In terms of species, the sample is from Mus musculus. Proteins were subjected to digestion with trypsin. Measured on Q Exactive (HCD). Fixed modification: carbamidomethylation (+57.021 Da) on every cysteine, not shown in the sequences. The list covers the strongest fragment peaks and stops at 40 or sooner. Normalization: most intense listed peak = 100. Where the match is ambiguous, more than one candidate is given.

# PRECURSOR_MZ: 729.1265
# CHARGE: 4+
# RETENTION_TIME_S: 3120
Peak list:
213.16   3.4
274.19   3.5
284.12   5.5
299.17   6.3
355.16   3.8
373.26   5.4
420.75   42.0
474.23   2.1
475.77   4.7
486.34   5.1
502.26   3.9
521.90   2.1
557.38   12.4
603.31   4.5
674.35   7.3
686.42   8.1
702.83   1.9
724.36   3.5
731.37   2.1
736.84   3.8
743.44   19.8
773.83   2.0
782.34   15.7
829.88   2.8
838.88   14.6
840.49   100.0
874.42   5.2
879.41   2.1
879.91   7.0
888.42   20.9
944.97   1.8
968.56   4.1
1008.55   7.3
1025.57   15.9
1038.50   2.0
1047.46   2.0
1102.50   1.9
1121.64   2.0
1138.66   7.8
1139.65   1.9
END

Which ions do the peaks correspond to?
y2 274.19 | y3 373.26 | y4 486.34 | y5 557.38 | y6 686.42 | y7 743.44 | y8 840.49 | y8^2 420.75 | y9 968.56 | y10 1025.57 | y11 1138.66 | b5 502.26 | b6 603.31 | b7 674.35 | b8 731.37 | b11 1047.46 | b14^2 782.34 | b14^3 521.90 | b15^2 838.88 | b16^2 888.42 | b17^2 944.97 | b20^3 724.36 | y9-H2O^2 475.77 | y10-NH3 1008.55 | y11-NH3 1121.64 | b14-NH3^2 773.83 | b15-H2O^2 829.88 | b16-H2O^2 879.41 | b16-NH3^2 879.91 | int LV 213.16 | int PGE 284.12 | int LGQ 299.17 | int PGEA 355.16

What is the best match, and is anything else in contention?
KSSAQTAGSDNK(gg)NCLVLGQPGEALVVR [99%]

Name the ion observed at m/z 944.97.
m/z 944.97 is identified as b17^2, representing the first 17 residues (KSSAQTAGSDNKNCLVL), charge 2+.

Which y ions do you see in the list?
y2, y3, y4, y5, y6, y7, y8, y9, y10 and y11.

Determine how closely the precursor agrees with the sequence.
Expected m/z 729.1266; deviation -0.2 ppm.